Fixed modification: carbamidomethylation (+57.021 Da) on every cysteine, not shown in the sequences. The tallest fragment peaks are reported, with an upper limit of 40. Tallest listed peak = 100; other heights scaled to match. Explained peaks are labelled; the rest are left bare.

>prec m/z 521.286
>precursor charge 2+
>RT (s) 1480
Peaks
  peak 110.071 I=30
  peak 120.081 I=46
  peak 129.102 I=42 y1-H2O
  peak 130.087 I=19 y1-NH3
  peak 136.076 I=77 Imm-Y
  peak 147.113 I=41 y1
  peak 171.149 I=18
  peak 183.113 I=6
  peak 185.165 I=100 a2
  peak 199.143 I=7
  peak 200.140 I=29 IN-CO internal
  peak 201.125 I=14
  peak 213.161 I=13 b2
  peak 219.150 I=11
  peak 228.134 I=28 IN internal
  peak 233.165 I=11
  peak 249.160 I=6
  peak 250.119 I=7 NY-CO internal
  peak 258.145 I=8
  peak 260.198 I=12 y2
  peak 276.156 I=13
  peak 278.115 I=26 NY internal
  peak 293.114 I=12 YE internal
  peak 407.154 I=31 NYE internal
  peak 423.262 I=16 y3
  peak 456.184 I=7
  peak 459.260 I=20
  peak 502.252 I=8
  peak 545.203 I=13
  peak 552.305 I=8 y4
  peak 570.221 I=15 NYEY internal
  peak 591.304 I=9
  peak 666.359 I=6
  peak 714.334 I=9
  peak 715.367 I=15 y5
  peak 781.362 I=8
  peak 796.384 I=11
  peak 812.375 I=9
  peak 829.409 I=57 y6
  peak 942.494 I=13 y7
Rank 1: VINYEYIK
ID confidence: very high, 99%
Mods: none
Formula: C50H76N10O14
Explained intensity: 68%
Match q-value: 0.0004
Observed mass: 1040.557 Da
Order taken from the database: none

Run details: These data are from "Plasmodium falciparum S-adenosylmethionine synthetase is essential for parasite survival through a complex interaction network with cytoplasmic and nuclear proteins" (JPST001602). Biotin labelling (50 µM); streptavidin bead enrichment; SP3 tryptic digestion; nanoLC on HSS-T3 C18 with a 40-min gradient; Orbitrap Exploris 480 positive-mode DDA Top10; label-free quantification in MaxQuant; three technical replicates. The sample: organism: Plasmodium falciparum; strain: NF54; extract: streptavidin pull-down of biotinylated proteins; method: nanoLC-MS/MS Orbitrap Exploris 480 DDA positive mode. Protein cleavage by trypsin. Peptides were fragmented with HCD.